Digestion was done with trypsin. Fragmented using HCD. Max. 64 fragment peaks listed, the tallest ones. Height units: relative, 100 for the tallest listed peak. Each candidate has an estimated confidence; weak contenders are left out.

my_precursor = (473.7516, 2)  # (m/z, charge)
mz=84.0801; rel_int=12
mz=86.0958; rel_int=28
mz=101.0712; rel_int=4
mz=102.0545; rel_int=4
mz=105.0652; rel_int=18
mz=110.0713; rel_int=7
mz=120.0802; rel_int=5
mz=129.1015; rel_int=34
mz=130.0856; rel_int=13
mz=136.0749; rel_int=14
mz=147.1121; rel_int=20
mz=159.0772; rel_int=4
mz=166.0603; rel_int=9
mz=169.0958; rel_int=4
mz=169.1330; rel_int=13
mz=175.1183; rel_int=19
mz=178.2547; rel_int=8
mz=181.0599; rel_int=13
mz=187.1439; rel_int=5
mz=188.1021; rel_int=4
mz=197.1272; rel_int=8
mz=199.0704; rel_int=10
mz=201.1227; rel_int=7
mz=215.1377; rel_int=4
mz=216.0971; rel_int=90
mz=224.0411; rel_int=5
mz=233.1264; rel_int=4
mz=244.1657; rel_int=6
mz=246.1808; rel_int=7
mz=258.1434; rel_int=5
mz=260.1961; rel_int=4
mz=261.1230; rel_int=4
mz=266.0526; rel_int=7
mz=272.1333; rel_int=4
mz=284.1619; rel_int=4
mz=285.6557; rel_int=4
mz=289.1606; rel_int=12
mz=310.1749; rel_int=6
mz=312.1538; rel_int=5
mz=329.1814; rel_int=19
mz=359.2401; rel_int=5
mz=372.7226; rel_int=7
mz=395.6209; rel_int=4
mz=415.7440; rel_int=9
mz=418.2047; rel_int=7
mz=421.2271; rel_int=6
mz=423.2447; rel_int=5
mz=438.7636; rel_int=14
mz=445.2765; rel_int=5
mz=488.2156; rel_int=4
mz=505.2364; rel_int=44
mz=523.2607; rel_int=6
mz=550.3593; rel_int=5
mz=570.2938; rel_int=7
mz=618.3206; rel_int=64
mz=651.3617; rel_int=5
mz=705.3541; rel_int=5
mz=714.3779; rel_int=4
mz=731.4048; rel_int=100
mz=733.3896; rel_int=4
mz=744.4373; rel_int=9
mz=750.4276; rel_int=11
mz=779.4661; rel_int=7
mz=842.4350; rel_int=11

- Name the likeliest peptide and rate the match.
  SQLLSENR
Confidence: 0.99

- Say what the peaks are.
  * 86.10 = imm(L/I)
* 101.07 = imm(Q)
* 102.05 = imm(E)
* 175.12 = y1
* 188.10 = a2
* 199.07 = b2-17
* 201.12 = internal LS
* 216.10 = b2
* 272.13 = y2-17
* 289.16 = y2
* 312.15 = b3-17
* 329.18 = b3
* 418.20 = y3
* 421.23 = y7-18^2
* 505.24 = y4
* 618.32 = y5
* 714.38 = y6-17
* 731.40 = y6
* 842.44 = y7-17

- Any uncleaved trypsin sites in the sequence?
  No site was missed.

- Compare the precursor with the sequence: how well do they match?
  The m/z should be 473.7513 in theory, so the error is +0.7 ppm.

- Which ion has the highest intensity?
  Peak m/z 731.4048 -> y6: the last 6 residues (LLSENR), charge 1+.